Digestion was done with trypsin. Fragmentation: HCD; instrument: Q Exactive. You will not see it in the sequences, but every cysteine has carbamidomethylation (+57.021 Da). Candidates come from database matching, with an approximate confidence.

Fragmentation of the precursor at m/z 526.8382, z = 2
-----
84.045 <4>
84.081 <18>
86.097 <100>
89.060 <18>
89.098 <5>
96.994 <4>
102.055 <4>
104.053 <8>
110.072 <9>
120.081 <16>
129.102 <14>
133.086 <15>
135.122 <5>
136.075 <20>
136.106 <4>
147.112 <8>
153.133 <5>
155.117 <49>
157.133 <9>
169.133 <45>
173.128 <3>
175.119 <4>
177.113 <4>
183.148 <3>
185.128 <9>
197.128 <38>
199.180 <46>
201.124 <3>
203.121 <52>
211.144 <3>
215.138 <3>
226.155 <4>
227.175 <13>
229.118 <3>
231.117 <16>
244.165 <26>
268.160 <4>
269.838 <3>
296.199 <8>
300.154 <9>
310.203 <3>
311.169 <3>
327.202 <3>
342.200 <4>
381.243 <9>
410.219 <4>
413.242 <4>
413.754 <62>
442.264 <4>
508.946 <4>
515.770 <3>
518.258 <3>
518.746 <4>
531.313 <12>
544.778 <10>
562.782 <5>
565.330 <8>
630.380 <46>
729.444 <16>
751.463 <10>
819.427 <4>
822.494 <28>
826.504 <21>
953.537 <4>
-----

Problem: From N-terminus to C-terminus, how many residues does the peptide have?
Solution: The peptide has 10 residues.

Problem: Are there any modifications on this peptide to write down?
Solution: No, none to report.

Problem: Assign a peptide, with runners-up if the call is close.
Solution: LLPVVSSLPK
Certainty: 99%

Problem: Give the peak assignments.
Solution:
84.081	imm(K-NH3)
86.097	imm(L/I)
129.102	y1-H2O
147.112	y1
199.180	a2
226.155	y2-H2O
227.175	b2
244.165	y2
413.754	y8^2+
531.313	y5
630.380	y6
729.444	y7
826.504	y8